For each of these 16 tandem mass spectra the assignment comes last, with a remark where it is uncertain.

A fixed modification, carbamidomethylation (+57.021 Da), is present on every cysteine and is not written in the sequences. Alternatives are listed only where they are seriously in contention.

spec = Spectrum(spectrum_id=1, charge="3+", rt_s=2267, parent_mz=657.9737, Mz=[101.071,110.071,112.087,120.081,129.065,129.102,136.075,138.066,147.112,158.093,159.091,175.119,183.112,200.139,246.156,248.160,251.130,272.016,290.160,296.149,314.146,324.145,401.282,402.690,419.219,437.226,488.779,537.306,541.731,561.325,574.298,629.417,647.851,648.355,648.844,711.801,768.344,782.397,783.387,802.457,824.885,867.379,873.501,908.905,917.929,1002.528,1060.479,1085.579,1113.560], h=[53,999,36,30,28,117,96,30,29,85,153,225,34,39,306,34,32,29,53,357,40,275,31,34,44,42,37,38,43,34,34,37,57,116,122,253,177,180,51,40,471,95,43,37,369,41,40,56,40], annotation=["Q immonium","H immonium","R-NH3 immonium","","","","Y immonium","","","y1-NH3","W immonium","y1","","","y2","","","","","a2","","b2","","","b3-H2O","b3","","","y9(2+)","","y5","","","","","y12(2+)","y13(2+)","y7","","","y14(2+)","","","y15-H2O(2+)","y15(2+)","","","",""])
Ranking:
1. HWILPQDYDHAQAEAR + a sodium ion in place of a proton (+21.982 Da) (site open) 90%
Measured neutral mass: 1970.899 Da

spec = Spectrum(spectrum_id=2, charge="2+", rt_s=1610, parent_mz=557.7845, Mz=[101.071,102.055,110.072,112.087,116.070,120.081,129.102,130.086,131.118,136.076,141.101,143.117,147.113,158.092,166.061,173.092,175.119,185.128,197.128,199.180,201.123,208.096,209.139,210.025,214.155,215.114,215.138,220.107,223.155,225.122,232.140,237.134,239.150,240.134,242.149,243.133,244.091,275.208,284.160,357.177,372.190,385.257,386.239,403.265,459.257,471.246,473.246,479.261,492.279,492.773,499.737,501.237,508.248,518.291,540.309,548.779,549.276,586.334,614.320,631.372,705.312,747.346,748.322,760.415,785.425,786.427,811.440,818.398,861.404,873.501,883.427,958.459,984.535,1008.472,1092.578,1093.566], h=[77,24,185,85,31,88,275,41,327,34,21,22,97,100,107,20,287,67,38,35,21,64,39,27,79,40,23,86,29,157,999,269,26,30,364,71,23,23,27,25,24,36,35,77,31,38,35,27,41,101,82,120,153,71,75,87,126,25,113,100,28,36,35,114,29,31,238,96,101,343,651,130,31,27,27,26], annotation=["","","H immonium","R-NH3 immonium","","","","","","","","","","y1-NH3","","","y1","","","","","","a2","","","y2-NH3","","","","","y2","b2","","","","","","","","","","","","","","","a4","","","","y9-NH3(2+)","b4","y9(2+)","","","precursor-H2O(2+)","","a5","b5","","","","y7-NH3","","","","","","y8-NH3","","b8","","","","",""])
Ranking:
1. VHIEIGPDGR with a sodium ion in place of a proton (+21.982 Da) (unlocalised) 90%
Measured neutral mass: 1113.554 Da

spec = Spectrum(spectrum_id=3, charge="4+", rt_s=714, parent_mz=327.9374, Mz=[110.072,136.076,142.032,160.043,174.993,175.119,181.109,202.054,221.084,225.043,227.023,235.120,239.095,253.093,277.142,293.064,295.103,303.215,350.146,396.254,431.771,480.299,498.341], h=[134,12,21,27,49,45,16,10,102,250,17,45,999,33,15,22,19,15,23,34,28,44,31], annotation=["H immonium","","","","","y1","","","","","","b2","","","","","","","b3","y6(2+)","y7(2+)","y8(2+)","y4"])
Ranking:
1. PHDPAHRPLLR 99%
Calculated mass: 1307.7211 Da
Precursor mass error: -0.5 ppm
Measured neutral mass: 1307.720 Da

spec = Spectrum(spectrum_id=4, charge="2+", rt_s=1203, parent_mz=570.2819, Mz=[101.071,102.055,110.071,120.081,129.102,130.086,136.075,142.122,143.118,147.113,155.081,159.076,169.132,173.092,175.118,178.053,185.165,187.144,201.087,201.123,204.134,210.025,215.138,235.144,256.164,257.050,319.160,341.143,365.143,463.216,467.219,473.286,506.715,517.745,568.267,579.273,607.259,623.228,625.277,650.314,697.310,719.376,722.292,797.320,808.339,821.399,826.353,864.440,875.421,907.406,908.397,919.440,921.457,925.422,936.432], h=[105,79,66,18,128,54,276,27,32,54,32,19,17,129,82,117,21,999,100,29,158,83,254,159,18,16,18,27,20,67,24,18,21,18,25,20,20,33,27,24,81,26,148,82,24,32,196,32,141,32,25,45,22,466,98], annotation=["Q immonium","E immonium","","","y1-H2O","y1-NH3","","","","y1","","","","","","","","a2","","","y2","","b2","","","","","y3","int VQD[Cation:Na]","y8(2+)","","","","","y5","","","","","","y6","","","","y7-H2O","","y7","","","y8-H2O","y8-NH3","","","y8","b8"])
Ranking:
1. TIVEEVQDGK + a sodium ion in place of a proton (+21.982 Da) (site open) 90%
Measured neutral mass: 1138.549 Da

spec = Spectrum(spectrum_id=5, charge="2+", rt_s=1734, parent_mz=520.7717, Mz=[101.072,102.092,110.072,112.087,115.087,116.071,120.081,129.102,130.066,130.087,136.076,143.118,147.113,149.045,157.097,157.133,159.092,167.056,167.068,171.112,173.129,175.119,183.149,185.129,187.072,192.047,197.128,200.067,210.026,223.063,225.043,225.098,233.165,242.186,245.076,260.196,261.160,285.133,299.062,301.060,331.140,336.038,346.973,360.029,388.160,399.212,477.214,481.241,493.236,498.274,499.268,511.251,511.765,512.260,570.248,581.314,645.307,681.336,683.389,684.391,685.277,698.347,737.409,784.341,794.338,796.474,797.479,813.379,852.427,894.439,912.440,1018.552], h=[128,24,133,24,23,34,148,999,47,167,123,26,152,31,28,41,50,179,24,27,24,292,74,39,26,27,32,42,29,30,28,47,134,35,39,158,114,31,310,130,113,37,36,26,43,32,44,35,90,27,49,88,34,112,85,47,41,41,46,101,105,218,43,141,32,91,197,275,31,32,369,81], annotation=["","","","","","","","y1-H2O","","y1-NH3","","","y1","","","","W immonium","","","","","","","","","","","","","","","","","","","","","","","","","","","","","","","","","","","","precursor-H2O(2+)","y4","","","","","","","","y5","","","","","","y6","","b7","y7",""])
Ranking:
1. KVDWLTEK + a sodium ion in place of a proton (+21.982 Da) (site open) 90%
Measured neutral mass: 1039.529 Da

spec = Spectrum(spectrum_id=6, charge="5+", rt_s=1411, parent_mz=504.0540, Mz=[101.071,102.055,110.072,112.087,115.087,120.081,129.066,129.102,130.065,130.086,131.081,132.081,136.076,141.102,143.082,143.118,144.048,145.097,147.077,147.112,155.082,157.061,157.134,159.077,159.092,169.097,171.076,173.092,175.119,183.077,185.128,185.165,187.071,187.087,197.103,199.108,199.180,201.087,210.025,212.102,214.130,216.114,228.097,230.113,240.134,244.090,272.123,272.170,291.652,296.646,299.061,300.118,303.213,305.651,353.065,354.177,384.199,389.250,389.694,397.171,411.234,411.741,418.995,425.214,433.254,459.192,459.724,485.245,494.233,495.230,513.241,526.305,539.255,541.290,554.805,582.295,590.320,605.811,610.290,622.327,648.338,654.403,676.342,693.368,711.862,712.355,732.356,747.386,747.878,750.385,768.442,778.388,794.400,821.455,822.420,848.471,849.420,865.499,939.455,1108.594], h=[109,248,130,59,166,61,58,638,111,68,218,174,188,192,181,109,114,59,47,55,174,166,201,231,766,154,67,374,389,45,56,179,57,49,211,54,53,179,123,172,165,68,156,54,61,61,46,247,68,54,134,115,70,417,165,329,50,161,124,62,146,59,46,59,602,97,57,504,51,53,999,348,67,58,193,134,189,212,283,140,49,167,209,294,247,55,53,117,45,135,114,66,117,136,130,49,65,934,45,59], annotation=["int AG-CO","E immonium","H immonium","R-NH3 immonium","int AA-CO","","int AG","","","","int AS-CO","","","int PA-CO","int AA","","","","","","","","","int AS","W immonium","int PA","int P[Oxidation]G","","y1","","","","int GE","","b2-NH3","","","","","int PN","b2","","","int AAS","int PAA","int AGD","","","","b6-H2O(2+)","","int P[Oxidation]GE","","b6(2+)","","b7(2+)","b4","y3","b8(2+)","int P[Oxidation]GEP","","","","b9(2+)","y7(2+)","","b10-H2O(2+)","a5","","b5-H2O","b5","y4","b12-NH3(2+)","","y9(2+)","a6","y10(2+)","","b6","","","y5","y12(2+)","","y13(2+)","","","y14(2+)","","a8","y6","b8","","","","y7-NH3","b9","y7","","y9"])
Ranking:
1. GRP[Oxidation]GEPPAASSAAGDAGWPNKHTLR 75%
Measured neutral mass: 2515.234 Da

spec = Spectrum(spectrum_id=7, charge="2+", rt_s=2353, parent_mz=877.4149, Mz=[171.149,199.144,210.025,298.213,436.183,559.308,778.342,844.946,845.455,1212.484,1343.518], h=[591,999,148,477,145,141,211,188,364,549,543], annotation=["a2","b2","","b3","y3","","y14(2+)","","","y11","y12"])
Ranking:
1. VVVLMGSTSDLGHCEK + a sodium ion in place of a proton (+21.982 Da) (site open) 40%
Measured neutral mass: 1752.815 Da

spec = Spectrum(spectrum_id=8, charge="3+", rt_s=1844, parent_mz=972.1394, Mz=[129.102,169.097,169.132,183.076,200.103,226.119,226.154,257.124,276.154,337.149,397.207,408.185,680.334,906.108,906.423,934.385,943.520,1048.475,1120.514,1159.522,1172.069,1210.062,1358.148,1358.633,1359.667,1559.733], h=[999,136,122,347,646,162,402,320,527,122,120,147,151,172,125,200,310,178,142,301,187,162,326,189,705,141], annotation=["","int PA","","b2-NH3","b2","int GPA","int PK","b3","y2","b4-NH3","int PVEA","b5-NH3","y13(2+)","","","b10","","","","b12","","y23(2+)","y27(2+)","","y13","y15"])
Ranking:
1. AQGPAASAEEPKPVEAPAANSDQTVTVKE and a sodium ion in place of a proton (+21.982 Da), position not fixed by the fragments 40%
Measured neutral mass: 2913.396 Da

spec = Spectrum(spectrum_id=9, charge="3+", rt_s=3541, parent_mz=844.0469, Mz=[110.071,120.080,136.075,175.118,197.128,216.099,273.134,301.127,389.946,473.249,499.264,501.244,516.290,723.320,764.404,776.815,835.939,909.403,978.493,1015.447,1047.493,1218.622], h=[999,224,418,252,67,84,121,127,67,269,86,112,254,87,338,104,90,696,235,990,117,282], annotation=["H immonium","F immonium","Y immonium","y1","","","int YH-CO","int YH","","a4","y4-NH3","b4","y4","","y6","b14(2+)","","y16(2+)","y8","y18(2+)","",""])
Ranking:
1. VTYHPDGPEGQAYDVDFTPPFR and a sodium ion in place of a proton (+21.982 Da), position not fixed by the fragments 40%
Measured neutral mass: 2529.119 Da

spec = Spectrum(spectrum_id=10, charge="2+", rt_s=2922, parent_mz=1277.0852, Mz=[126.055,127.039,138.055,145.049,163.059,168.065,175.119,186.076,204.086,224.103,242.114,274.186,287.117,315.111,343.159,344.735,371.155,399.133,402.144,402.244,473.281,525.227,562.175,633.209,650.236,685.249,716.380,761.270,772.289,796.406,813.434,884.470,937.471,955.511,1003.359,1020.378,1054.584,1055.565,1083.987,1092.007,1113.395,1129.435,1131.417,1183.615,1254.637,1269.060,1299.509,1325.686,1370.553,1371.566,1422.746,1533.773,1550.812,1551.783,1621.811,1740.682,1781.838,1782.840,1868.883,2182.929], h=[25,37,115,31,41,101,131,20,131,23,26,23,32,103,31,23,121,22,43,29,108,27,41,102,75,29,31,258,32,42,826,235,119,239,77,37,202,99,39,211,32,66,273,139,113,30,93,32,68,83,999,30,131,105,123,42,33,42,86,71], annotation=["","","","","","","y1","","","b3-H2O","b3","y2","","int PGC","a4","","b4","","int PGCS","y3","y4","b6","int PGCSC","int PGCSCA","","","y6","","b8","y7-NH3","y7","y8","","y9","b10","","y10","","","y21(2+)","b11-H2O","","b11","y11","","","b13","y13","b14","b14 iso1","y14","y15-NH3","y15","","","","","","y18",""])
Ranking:
1. PSGEPGCSCAQPAAEVAAPGWAQVR 99%
Calculated mass: 2552.1536 Da
Precursor mass error: +0.9 ppm
Measured neutral mass: 2552.156 Da

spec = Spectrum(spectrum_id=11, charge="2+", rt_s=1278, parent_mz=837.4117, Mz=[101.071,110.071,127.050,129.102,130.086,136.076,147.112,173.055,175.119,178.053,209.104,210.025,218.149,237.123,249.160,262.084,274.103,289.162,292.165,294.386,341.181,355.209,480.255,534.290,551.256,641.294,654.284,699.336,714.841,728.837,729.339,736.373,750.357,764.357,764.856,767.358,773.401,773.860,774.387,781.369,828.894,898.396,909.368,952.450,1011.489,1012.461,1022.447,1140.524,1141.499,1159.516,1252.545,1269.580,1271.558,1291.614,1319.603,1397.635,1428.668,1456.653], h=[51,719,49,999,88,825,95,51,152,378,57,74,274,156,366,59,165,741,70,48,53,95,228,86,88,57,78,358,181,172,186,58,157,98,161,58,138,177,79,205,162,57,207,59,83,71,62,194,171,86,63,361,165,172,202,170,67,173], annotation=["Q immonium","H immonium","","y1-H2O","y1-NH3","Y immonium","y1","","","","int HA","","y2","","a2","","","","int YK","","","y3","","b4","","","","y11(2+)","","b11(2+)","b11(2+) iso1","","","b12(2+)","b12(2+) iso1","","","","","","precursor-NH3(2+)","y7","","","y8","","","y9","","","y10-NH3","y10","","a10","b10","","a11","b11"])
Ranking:
1. LYKEELEQTYHAK plus a sodium ion in place of a proton (+21.982 Da), site not determined 90%
Measured neutral mass: 1672.809 Da

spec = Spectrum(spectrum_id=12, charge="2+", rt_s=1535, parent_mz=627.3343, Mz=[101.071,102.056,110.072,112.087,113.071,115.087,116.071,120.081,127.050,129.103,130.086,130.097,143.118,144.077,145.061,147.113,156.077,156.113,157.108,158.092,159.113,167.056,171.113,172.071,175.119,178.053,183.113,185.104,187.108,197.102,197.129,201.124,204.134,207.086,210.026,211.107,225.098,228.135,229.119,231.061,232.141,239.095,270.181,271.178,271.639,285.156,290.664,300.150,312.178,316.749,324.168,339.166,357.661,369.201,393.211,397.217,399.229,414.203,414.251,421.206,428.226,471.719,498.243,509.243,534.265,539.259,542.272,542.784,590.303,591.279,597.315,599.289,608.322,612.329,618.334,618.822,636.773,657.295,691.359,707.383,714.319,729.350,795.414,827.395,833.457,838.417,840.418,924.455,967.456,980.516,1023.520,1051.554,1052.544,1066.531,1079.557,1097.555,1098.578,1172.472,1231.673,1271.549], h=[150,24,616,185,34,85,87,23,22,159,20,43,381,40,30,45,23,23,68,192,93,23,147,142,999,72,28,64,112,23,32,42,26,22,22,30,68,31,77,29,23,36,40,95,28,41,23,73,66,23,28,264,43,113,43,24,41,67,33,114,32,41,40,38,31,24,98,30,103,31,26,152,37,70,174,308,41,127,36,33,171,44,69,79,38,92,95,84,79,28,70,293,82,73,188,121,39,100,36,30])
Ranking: no peptide assigned
Measured neutral mass: 1252.654 Da

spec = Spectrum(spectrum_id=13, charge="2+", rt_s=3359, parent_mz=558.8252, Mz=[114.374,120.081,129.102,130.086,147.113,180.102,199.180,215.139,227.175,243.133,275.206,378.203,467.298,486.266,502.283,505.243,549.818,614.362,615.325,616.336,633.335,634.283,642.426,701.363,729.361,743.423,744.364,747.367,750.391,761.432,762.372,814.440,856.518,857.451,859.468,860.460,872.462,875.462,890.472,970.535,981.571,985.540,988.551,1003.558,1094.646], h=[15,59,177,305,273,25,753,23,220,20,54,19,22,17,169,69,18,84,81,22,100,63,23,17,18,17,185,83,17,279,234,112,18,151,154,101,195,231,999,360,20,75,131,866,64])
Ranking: unassigned
Measured neutral mass: 1115.636 Da

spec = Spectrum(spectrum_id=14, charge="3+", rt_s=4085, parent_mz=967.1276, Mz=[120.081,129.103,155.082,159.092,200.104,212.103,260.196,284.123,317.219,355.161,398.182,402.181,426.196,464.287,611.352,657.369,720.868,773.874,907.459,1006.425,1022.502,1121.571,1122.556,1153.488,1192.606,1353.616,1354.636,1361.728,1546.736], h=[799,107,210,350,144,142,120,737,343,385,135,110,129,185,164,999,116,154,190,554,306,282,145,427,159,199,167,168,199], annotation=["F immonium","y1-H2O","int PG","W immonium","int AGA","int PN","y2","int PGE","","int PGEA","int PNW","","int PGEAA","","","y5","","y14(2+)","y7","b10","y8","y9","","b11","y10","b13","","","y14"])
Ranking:
1. WPHAGAEGAEFLSPGEAAVDSYPNWLK 90%
Calculated mass: 2898.3613 Da
Precursor mass error: -0.1 ppm
Measured neutral mass: 2898.361 Da

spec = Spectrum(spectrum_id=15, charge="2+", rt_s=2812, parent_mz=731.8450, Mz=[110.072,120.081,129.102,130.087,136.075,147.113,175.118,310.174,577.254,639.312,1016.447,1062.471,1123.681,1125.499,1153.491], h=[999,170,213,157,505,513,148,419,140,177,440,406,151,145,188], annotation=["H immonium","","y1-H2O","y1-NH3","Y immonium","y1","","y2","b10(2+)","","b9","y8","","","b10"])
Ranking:
1. ADLTEYLSTHYK with a sodium ion in place of a proton (+21.982 Da) (unlocalised) 40%
Measured neutral mass: 1461.675 Da

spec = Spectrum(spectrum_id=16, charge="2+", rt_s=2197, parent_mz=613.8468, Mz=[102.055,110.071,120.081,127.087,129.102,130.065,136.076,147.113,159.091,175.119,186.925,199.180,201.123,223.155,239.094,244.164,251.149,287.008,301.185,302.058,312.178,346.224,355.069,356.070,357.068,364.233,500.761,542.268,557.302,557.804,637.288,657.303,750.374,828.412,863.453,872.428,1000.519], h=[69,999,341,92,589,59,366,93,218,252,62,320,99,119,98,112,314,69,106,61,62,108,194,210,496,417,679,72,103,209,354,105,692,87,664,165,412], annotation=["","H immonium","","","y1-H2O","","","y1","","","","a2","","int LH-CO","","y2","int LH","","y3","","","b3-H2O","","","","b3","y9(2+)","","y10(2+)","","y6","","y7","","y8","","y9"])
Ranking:
1. ILHLLGQEGPK and a sodium ion in place of a proton (+21.982 Da), position not fixed by the fragments 90%
Measured neutral mass: 1225.679 Da

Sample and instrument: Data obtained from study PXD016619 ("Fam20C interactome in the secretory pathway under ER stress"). The sample was sourced from Homo sapiens. Sample conditions: strain: HepG2; material: cells; genotype: FLAG-tagged Fam20C overexpression; extract: anti-FLAG immunoprecipitation, in-gel digest. Digestion enzyme: trypsin. The instrument in this experiment was Q Exactive; ions were fragmented by HCD.